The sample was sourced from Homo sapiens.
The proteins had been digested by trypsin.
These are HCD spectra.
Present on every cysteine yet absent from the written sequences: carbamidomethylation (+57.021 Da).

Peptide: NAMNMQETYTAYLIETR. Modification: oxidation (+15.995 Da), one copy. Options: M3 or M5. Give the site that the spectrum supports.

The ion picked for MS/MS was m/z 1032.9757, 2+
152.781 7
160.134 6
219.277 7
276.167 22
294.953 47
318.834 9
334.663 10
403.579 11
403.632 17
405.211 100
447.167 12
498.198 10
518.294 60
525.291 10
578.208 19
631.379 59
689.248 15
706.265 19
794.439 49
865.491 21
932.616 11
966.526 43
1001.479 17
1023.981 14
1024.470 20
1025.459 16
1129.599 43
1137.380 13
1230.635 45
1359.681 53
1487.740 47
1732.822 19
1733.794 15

There is a fit between b4 at 447.167 and y14 at 1732.822 and M3, and none between b4 at 447.167 and y14 at 1732.822 and M5. The residue carrying it is M3: NAM[Oxidation]NMQETYTAYLIETR.

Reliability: 99%
Fragment matches: y2 (276.17), y3 (405.21), y4 (518.29), y5 (631.38), y6 (794.44), y8 (966.53), y9 (1129.60), y10 (1230.64), y11 (1359.68), y12 (1487.74), y14 (1732.82), b4 (447.17), b5 (578.21), b6 (706.27), parent-NH3^2 (1024.47)